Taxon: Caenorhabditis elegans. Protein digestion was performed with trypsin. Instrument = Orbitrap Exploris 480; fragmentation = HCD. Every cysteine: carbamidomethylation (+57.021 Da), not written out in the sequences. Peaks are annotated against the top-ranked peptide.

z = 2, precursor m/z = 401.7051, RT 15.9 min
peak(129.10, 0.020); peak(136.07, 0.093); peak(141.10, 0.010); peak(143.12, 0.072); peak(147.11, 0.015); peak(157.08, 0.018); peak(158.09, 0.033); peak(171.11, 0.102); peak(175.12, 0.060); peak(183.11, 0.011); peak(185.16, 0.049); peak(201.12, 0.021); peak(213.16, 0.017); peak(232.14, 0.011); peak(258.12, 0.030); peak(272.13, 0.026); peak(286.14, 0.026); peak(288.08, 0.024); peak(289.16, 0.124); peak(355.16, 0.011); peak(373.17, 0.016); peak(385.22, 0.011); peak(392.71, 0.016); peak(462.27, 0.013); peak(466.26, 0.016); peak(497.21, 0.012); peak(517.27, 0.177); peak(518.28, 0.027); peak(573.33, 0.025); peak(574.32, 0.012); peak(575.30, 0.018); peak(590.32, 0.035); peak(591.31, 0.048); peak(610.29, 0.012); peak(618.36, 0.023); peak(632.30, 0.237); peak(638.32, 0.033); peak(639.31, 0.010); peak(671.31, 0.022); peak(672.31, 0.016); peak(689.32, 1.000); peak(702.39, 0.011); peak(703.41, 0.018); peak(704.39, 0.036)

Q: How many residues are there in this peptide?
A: It has 8 residues.

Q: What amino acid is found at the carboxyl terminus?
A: Arginine, written R.

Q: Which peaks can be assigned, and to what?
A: y7 = 689.32 | y6 = 632.30 | y5 = 517.27 | y3 = 289.16 | b2 = 171.11 | a2 = 143.12 | y1 = 175.12 | y1-NH3 = 158.09 | y3-NH3 = 272.13 | b3 = 286.14 | int. GDD = 288.08 | y7-H2O = 671.31 | y2 = 232.14 | y4-NH3 = 385.22

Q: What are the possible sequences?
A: IGDDLGGR
Confidence: 99%
Competing matches: none found

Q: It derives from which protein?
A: Peptide-N(4)-(N-acetyl-beta-glucosaminyl)asparagine amidase (png-1, Q9TW67), residues 401 to 408.

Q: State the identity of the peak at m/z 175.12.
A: m/z 175.12 corresponds to y1, i.e. the last residue (R), charge 1+.